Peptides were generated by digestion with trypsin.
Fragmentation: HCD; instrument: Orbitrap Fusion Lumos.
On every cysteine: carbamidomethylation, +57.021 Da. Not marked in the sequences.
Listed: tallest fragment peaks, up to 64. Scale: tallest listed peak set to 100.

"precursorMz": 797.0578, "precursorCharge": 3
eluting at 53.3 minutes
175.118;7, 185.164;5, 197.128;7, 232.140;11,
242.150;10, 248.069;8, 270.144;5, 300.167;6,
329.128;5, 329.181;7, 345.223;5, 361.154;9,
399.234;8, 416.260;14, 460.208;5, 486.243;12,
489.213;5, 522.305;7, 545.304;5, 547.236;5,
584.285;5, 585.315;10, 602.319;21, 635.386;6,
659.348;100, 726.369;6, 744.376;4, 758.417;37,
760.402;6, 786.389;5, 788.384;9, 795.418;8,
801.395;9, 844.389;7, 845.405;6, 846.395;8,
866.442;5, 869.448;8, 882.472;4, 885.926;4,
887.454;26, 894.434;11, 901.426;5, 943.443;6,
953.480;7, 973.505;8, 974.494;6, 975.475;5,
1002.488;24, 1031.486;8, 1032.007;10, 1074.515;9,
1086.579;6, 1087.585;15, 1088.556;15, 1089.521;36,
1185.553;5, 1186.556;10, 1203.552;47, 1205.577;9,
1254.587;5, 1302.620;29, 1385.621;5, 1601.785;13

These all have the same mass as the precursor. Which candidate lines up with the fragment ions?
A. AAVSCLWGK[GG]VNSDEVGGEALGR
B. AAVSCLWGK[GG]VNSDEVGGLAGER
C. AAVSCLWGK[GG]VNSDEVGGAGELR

Answer A: AAVSCLWGK[GG]VNSDEVGGEALGR. In terms of matched b and y ions, the counts are 22 for A, 19 for B and 19 for C.

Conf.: 99%
Peak assignments: 175.118 y1, 232.140 y2, 345.223 y3, 416.260 y4, 545.304 y5, 602.319 y6, 659.348 y7, 758.417 y8, 887.454 y9, 1002.488 y10, 1089.521 y11, 1203.552 y12, 1302.620 y13, 1601.785 y15, 801.395 y15++, 1074.515 y19++, 242.150 b3, 329.181 b4, 489.213 b5, 788.384 b7, 845.405 b8, 894.434 b16++, 399.234 y4-NH3, 869.448 y9-H2O, 1185.553 y12-H2O, 584.285 b6-H2O, 248.069 int(SC), 300.167 int(GK[GG]), 361.154 int(SCL), 486.243 int(WGK[GG]), 547.236 int(SCLW), 585.315 int(WGK[GG]V)